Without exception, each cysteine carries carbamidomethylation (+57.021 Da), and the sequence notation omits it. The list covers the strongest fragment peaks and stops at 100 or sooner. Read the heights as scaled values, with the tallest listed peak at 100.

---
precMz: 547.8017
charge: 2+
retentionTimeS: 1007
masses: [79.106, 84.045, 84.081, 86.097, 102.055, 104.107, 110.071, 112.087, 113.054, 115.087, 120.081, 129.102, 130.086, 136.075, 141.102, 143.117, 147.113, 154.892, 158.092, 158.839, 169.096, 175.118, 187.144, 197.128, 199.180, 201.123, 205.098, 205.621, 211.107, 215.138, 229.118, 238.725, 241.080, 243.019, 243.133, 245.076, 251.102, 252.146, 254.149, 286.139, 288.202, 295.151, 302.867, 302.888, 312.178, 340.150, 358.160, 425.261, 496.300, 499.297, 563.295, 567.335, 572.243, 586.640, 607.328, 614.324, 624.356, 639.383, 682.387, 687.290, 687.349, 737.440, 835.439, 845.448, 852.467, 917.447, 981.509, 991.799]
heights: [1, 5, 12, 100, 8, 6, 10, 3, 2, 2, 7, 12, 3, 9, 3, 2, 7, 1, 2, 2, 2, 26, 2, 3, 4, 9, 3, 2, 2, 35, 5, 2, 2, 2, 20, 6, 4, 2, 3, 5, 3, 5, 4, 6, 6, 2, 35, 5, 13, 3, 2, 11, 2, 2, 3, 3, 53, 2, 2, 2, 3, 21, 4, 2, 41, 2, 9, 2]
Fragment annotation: y_1 at 175.118 | y_2 at 312.178 | y_3 at 425.261 | y_4 at 496.300 | y_5 at 567.335 | y_6 at 624.356 | y_7 at 737.440 | y_8 at 852.467 | y_9 at 981.509 | b_2 at 243.133 | b_3 at 358.160 | y_1-17 at 158.092 | y_2-17 at 295.151 | y_6-17 at 607.328 | y_8-17 at 835.439 | b_3-18 at 340.150 | a_2 at 215.138 | int(DL-28) at 201.123 | int(DL) at 229.118 | int(ED) at 245.076 | int(DLG) at 286.139 | imm E-18 at 84.045 | imm L/I at 86.097 | imm E at 102.055 | imm H at 110.071 | imm R-17 at 112.087
Ranking: {"LEDLGAALHR": "99%"}
Modifications: none | Molecular formula: C47H79N15O15 | Error: +0.8 ppm | Backbone bonds with an ion: 9 of 9 | Protein: Inactive ADP-ribosyltransferase ARH2 (Adprhl1, Q8BGK2) | Protein positions: 338-347 | Order not fixed by the main ion series: none

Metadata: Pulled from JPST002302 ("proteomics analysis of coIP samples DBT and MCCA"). Sampled organism(s): Mus musculus. The sample: treatment: anti-MCCA antibody pull-down. Protein digestion was performed with trypsin. Peptides were fragmented with HCD and the spectra were recorded on Q Exactive.